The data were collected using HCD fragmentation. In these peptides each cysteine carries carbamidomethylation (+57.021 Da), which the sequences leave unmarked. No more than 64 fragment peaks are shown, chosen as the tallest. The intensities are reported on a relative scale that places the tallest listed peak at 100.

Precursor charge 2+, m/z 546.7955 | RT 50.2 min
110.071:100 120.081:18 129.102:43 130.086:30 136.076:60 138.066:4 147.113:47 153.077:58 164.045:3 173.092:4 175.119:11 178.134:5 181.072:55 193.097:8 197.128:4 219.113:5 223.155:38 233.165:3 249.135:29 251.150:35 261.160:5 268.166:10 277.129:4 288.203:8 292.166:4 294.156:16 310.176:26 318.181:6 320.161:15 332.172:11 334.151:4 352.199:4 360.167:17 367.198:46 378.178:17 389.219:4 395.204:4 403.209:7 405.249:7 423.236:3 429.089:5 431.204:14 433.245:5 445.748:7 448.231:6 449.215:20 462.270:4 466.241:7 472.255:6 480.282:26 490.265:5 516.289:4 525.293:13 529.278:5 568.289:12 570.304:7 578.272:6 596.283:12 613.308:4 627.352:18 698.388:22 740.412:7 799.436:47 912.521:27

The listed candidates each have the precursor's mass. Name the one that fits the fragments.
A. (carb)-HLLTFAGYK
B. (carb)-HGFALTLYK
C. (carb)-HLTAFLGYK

(C)

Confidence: firm
Annotated peaks: Imm-H at 110.07; Imm-F at 120.08; y1-18 at 129.10; y1-17 at 130.09; Imm-Y at 136.08; y1 at 147.11; a1 at 153.08; int. TA at 173.09; b1 at 181.07; int. AF at 219.11; int. FL-28 at 233.17; int. FL at 261.16; y2-18 at 292.17; b2 at 294.16; y2 at 310.18; int. FLG at 318.18; int. TAF at 320.16; y3 at 367.20; int. AFLG at 389.22; b3 at 395.20; int. LTAF at 433.25; b4-18 at 448.23; y4-18 at 462.27; b4 at 466.24; y4 at 480.28; b5 at 613.31; y5 at 627.35; y6 at 698.39; y7 at 799.44; y8 at 912.52